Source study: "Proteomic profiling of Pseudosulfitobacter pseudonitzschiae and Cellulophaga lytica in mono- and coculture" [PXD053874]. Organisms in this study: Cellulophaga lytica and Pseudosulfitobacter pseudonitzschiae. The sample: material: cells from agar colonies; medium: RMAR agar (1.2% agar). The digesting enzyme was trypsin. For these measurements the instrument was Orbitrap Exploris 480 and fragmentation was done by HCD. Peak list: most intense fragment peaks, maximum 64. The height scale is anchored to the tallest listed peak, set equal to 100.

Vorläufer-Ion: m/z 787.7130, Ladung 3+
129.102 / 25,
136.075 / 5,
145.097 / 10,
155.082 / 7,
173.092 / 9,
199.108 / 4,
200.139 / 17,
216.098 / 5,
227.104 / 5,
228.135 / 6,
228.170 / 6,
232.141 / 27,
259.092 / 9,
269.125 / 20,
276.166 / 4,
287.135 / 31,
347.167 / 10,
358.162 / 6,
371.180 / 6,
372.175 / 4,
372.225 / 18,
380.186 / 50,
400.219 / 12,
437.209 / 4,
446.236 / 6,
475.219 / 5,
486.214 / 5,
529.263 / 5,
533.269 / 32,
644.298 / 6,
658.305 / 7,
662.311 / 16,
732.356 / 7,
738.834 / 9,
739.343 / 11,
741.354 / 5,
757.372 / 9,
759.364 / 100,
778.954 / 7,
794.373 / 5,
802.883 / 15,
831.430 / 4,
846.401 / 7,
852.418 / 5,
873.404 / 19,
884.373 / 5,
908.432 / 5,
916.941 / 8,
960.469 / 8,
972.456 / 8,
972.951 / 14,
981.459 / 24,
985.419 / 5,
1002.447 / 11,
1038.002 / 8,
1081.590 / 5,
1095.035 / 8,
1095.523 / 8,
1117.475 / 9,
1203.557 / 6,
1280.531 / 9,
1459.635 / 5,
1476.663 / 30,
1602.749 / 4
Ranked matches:
1) ATNIEEVKPVYDENPESVDGR | 99%
Modifications: none | Formula: C100H157N27O39 | Error: +1.7 ppm | Backbone bonds with an ion: 17 of 20 | Source protein: 3-methyl-2-oxobutanoate dehydrogenase (2-methylpropanoyl-transferring) (Celly_2779, F0RB19) | Position in protein: 452-472 | Taxon: Cellulophaga lytica | Precursor neutral mass: 2360.117 Da | Order not shown by the fragments: A1-T2, P9-V10, G20-R21
Annotated peaks: y(2) = 232.141, y(3) = 347.167, y(4) = 446.236, y(5) = 533.269, y(6) = 662.311, y(7) = 759.364, y(7)++ = 380.186, y(8) = 873.404, y(8)++ = 437.209, y(9) = 1002.447, y(10) = 1117.475, y(11) = 1280.531, y(13) = 1476.663, y(13)++ = 738.834, y(14)++ = 802.883, y(15)++ = 852.418, y(16)++ = 916.941, y(17)++ = 981.459, y(18)++ = 1038.002, b(2) = 173.092, b(3) = 287.135, b(4) = 400.219, b(5) = 529.263, b(6) = 658.305, b(7) = 757.372, b(10) = 1081.590, y(6)-H2O = 644.298, y(7)-H2O = 741.354, y(7)-H2O++ = 371.180, y(9)-NH3 = 985.419, y(13)-NH3 = 1459.635, y(14)-NH3++ = 794.373, y(16)-NH3++ = 908.432, y(17)-H2O++ = 972.456, y(17)-NH3++ = 972.951, b(2)-H2O = 155.082, b(3)-H2O = 269.125, a(2) = 145.097, a(4) = 372.225, internal-PE-CO = 199.108, internal-NI-CO = 200.139, internal-TN = 216.098, internal-PE = 227.104, internal-NI = 228.135, internal-VK = 228.170, internal-EE = 259.092, internal-EEV = 358.162, internal-IEE = 372.175, internal-PVYD = 475.219, imm. Y = 136.075